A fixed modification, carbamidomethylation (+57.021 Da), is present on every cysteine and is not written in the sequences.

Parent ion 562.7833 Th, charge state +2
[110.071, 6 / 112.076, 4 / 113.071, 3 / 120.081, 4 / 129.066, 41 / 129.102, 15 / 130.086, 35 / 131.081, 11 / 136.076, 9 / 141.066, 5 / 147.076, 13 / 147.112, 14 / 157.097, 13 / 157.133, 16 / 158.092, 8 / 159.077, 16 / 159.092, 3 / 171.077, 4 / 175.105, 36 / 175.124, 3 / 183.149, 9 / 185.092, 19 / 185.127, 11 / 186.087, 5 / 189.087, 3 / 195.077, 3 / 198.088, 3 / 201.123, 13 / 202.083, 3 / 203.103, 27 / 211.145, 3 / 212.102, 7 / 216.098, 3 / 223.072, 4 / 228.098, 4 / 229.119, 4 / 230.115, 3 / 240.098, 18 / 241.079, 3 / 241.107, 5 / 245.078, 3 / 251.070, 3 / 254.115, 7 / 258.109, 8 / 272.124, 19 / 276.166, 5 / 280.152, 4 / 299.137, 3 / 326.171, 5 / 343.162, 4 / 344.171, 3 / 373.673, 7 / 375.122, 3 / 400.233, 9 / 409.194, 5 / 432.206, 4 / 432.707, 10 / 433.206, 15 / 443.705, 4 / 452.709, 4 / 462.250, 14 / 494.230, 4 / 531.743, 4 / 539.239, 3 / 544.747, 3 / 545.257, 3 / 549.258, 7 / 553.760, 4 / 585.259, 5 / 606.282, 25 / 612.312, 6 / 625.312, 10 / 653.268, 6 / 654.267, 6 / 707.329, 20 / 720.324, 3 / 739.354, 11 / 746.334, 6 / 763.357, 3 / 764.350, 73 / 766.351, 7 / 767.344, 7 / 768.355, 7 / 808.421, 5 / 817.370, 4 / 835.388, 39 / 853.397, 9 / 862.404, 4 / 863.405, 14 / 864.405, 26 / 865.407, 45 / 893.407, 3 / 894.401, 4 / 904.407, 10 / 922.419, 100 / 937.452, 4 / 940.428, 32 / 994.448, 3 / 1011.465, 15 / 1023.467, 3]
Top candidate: LASNNYGMVR (confidence 90%)
Mods: none
Calculated mass: 1123.5444 Da
Matched intensity: 22%
Cleavages seen: 7 of 9
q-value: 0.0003
Precursor neutral mass: 1123.552 Da
Peptide ends: one end was not made by the enzyme
Order not shown by the fragments: M8-R10
Peak labels: y4 (462.250); y5 (625.312); y6 (739.354); y7 (853.397); y8 (940.428); y9 (1011.465); b2 (185.127); b7 (720.324); y1-NH3 (158.092); y8-H2O (922.419); a2 (157.133); Imm-Y (136.076)

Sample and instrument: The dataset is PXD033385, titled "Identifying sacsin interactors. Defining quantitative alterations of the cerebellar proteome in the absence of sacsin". The study's record names Homo sapiens and Mus musculus. Experimental condition: strain: C57BL/6; material: cerebellum; genotype: Sacs knockout; extract: whole tissue lysate (8 M urea); method: Orbitrap Exploris 480. The protease here was trypsin. The fragments were produced by HCD.